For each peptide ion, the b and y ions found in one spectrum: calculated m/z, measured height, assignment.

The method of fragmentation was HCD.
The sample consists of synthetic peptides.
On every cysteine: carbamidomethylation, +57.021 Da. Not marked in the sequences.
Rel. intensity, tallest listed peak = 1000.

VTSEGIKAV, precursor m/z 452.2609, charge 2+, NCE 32
118.086[170] [y1]
189.123[140] [y2]
201.123[730] [b2]
288.155[10] [b3]
317.218[1000] [y3]
393.721[40] [b8++]
402.727[40] [y8++]
430.302[80] [y4]
474.219[30] [b5]
487.324[490] [y5]
616.366[250] [y6]
703.398[950] [y7]
786.436[120] [b8]
804.446[540] [y8]

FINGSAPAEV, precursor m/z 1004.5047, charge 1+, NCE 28
247.129[60] [y2]
261.160[40] [b2]
318.166[40] [y3]
375.203[50] [b3]
415.219[1000] [y4]
432.224[30] [b4]
486.256[210] [y5]
519.256[30] [b5]
590.293[90] [b6]
630.309[20] [y7]
744.352[30] [y8]
758.383[30] [b8]
887.426[30] [b9]

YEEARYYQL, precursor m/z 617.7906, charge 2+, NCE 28
132.102[110] [y1]
260.160[100] [y2]
293.113[550] [b2]
406.682[20] [b6++]
422.156[80] [b3]
488.214[80] [b7++]
493.193[10] [b4]
552.243[100] [b8++]
586.287[10] [y4]
649.294[140] [b5]
742.388[90] [y5]
812.357[270] [b6]
813.425[250] [y6]
942.468[1000] [y7]
975.421[640] [b7]
1071.510[320] [y8]
1103.479[260] [b8]

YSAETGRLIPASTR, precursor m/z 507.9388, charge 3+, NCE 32
175.119[40] [y1]
251.103[80] [b2]
266.148[70] [y5++]
363.199[20] [y3]
383.180[20] [b7++]
434.236[40] [y4]
439.722[10] [b8++]
485.793[40] [y9++]
496.264[10] [b9++]
531.289[320] [y5]
536.317[170] [y10++]
600.838[180] [y11++]
636.357[810] [y12++]
644.373[20] [y6]
679.873[1000] [y13++]
757.457[30] [y7]
765.353[30] [b7]
878.437[60] [b8]
991.521[20] [b9]

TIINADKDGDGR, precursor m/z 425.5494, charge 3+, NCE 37
175.119[270] [y1]
215.139[190] [b2]
232.140[1000] [y2]
324.159[100] [y6++]
347.167[40] [y3]
381.672[80] [y7++]
404.189[540] [y4]
417.191[120] [y8++]
474.212[170] [y9++]
519.216[540] [y5]
530.755[40] [y10++]
647.311[360] [y6]
762.338[250] [y7]
833.375[180] [y8]
947.418[110] [y9]

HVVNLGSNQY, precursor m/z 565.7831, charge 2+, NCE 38
182.081[300] [y1]
237.135[770] [b2]
282.169[90] [b5++]
310.140[50] [y2]
310.679[90] [b6++]
336.203[290] [b3]
411.217[30] [b8++]
424.183[10] [y3]
450.246[1000] [b4]
475.246[30] [b9++]
563.330[390] [b5]
620.352[370] [b6]
707.383[150] [b7]
821.426[90] [b8]
949.485[30] [b9]

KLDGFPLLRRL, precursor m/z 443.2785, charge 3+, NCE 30
132.102[40] [y1]
242.186[20] [b2]
357.213[30] [b3]
384.266[30] [y6++]
457.800[10] [y7++]
486.311[560] [y8++]
543.825[960] [y9++]
561.303[20] [b5]
600.367[1000] [y10++]

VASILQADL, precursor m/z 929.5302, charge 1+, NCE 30
171.113[510] [b2]
247.129[157] [y2]
258.145[882] [b3]
371.229[1000] [b4]
446.225[490] [y4]
484.313[824] [b5]
559.309[274] [y5]
612.372[274] [b6]
683.409[216] [b7]